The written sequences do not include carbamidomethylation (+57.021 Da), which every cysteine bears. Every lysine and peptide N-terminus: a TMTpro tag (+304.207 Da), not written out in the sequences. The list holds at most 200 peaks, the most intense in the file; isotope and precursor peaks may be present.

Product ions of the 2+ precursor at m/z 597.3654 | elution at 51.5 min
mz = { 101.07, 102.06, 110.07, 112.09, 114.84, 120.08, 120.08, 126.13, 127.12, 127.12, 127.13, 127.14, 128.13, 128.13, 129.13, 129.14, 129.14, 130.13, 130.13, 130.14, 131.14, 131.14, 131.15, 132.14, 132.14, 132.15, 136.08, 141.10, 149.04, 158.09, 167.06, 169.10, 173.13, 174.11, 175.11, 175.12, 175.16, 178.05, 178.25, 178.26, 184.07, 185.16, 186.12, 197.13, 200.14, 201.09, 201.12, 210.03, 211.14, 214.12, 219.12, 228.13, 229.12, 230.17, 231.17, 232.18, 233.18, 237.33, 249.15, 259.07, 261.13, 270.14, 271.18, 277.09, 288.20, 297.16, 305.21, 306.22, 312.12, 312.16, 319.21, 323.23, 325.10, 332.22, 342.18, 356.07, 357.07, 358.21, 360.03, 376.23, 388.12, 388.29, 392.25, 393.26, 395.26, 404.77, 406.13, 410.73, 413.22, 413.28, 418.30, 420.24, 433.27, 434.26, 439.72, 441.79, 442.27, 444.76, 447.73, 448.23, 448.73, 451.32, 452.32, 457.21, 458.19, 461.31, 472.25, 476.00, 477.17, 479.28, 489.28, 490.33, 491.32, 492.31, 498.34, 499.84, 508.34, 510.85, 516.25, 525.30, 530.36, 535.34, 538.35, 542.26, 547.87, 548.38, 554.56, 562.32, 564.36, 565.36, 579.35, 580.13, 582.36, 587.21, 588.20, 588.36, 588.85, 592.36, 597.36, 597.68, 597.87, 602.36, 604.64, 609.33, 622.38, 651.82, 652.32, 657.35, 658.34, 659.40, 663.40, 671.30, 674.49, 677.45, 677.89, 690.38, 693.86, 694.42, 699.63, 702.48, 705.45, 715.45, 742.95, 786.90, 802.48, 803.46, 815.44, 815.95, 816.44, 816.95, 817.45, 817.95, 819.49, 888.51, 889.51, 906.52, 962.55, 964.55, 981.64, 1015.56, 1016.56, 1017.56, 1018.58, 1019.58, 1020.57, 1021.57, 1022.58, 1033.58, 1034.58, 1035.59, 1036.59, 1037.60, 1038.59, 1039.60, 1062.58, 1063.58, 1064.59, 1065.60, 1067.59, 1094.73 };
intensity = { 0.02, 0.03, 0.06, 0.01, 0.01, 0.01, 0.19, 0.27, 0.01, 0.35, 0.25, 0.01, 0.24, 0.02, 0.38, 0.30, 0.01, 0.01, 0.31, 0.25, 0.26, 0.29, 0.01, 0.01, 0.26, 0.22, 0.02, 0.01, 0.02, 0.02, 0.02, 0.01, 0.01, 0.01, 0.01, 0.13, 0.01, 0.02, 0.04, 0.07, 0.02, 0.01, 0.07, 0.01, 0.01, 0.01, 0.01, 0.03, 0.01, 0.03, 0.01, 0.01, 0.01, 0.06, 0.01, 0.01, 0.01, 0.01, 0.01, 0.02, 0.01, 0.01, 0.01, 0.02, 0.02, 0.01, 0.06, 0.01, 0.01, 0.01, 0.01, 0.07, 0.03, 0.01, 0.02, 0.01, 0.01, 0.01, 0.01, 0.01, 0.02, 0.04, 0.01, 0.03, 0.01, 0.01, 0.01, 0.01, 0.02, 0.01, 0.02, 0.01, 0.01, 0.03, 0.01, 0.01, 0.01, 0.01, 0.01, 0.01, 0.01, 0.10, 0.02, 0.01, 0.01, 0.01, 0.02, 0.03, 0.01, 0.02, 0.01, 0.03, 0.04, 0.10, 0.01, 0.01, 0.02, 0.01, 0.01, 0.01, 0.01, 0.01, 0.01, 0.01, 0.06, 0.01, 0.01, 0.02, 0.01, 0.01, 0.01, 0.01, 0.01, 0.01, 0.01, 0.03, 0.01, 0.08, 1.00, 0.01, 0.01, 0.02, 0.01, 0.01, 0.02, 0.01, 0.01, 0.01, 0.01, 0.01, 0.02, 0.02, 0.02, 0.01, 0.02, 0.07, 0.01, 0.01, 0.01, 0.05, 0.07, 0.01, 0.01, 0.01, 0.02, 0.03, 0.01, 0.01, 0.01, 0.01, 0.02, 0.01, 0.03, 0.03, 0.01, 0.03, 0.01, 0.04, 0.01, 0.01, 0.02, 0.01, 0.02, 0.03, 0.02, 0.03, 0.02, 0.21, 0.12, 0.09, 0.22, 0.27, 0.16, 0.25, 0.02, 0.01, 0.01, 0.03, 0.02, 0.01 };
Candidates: {"SSLINSLR": "99%"}
PTMs: only the fixed ones | Chemical formula: C45[13C]7H93N13[15N]2O16 | Share of listed intensity explained: 55% | Backbone bonds with an ion: 7 of 7 | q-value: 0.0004 | Protein match: Mitochondrial ribosome-associated GTPase 1 (Mtg1, Q8R2R6) | Location: 156-163
Annotated peaks: 112.09 is R-NH3 immonium | 126.13 is tag reporter | 127.12 is tag reporter | 127.12 is tag reporter | 127.13 is tag reporter | 127.14 is tag reporter | 128.13 is tag reporter | 128.13 is tag reporter | 129.13 is tag reporter | 129.14 is tag reporter | 129.14 is tag reporter | 130.13 is tag reporter | 130.13 is tag reporter | 130.14 is tag reporter | 131.14 is tag reporter | 131.14 is tag reporter | 131.15 is tag reporter | 132.14 is tag reporter | 132.14 is tag reporter | 132.15 is tag reporter | 158.09 is y(1)-NH3 | 175.12 is y(1) | 271.18 is y(2)-NH3 | 288.20 is y(2) | 305.21 is tag ion | 306.22 is tag ion M+1 | 358.21 is y(3)-NH3 | 392.25 is b(1) | 472.25 is y(4)-NH3 | 479.28 is b(2) | 489.28 is y(4) | 564.36 is a(3) | 588.36 is precursor-H2O++ | 588.85 is precursor-NH3++ | 592.36 is b(3) | 597.36 is precursor++ | 597.87 is precursor++ M+1 | 602.36 is y(5) | 677.45 is a(4) | 705.45 is b(4) | 715.45 is y(6) | 802.48 is y(7) | 819.49 is b(5) | 888.51 is b(6)-H2O | 906.52 is b(6)

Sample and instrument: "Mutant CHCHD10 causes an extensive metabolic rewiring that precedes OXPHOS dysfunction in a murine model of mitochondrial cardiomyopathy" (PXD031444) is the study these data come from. This sample is of Mus musculus origin. Experimental condition: material: heart. Proteins were subjected to digestion with trypsin. Instrument and fragmentation method: Orbitrap Fusion Lumos, HCD.